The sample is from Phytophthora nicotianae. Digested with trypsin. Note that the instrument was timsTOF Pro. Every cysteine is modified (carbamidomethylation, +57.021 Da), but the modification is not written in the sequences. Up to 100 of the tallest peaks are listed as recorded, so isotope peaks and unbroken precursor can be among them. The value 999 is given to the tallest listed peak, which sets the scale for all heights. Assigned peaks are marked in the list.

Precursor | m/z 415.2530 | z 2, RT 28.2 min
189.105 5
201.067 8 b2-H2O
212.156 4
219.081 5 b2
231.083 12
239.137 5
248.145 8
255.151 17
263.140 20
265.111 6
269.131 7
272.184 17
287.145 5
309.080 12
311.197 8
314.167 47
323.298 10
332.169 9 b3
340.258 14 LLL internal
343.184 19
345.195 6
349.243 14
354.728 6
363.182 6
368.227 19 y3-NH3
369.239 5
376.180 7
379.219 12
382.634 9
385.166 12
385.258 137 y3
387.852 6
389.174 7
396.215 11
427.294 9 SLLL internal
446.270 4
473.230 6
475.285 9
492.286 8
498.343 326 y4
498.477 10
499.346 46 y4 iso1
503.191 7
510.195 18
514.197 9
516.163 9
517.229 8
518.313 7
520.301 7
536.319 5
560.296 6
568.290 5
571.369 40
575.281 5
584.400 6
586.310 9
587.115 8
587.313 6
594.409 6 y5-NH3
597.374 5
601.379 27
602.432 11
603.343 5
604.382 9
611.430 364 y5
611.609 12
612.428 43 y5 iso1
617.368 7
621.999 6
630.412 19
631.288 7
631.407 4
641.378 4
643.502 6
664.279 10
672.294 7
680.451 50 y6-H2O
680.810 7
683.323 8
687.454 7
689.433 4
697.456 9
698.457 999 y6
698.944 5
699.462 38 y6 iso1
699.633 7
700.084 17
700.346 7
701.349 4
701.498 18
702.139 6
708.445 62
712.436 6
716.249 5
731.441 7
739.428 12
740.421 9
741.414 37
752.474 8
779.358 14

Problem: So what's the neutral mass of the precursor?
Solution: A neutral mass of 828.491 Da follows from (m/z − 1.00728) × 2.

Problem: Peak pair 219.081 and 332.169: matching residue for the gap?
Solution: A gap of 113.088 fits leucine or isoleucine (L/I), residue mass 113.084.

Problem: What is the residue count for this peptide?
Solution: The peptide has 7 residues.

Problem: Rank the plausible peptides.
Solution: MSLLLPR (99%)

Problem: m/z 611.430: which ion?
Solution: Assignment for m/z 611.430: y5, i.e. the last 5 residues (LLLPR), charge 1+.

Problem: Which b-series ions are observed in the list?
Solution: b2 and b3.